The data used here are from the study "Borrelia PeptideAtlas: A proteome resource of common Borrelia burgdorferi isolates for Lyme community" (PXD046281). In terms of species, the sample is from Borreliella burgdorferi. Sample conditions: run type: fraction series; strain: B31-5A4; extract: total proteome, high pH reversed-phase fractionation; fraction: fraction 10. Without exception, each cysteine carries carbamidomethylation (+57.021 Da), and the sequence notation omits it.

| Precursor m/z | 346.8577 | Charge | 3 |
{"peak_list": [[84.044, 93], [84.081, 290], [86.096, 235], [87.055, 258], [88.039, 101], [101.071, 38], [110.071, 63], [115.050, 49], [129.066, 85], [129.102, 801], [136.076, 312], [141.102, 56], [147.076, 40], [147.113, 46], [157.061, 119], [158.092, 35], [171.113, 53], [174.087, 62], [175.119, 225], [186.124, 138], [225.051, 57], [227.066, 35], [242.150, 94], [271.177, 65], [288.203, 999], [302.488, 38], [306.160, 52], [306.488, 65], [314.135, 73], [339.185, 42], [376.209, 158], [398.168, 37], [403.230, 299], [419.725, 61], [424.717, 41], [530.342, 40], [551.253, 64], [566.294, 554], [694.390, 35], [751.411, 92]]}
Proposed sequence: SEKKN[+0.9840]YIR (probable) / SEKKYN[+0.9840]IR (outside chance)
PTMs: deamidation on N5
Molecular formula: C45H75N13O15
Mass error: +0.7 ppm
Bonds covered: 4 of 7
Explained peaks for the first candidate: 84.04 = imm(E-H2O), 84.08 = imm(K-NH3), 86.10 = imm(L/I), 136.08 = imm(Y), 158.09 = y1-NH3, 175.12 = y1, 271.18 = y2-NH3, 288.20 = y2, 339.19 = y5-NH3(2+), 403.23 = y6-NH3(2+), 566.29 = y4, 694.39 = y5